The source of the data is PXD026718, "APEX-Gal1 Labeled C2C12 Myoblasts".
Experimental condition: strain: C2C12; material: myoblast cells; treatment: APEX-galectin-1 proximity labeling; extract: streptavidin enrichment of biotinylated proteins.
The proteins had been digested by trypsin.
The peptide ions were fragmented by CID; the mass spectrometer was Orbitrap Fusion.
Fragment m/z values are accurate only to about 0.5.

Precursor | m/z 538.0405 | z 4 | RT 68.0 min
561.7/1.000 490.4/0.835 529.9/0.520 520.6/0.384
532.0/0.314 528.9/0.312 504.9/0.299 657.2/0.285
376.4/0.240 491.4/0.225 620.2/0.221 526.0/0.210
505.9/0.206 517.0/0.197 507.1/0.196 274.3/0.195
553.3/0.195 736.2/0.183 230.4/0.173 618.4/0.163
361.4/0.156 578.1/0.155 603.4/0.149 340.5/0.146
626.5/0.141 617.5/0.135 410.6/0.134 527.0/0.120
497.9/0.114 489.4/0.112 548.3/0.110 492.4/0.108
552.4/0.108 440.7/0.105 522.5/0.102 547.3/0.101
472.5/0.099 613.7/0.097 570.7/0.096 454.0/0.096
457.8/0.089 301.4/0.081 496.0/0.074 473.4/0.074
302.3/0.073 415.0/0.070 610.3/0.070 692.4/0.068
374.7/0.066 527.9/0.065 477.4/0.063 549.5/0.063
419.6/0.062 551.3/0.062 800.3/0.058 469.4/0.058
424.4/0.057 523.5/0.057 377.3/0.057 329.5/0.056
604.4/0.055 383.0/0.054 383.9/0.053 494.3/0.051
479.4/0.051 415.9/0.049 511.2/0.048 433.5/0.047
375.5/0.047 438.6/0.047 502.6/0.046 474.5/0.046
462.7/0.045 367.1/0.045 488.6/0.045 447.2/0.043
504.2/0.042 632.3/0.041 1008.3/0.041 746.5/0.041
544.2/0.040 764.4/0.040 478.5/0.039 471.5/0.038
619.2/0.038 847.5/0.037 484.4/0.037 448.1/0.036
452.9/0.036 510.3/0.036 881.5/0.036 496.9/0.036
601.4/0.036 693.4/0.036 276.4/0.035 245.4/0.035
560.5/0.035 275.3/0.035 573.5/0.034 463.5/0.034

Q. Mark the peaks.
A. 361.4: b1 | 376.4: y1 | 377.3: y1 M+1 | 472.5: y2-NH3 or b2-H2O | 489.4: y2 | 490.4: b2 | 491.4: b2 M+1 | 497.9: b6++ | 504.9: y6++ | 881.5: b5

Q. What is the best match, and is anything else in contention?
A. [+229.1629]-MENYNIFNEYILK[+229.1629] (99%)

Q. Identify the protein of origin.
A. Thyrotropin-releasing hormone-degrading ectoenzyme (Trhde, Q8K093), residues 813 to 825.

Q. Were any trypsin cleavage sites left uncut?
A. None.

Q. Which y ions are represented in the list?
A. y1, y2 and y6.

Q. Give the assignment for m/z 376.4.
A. m/z 376.4 corresponds to y1, i.e. the last residue (K), charge 1+.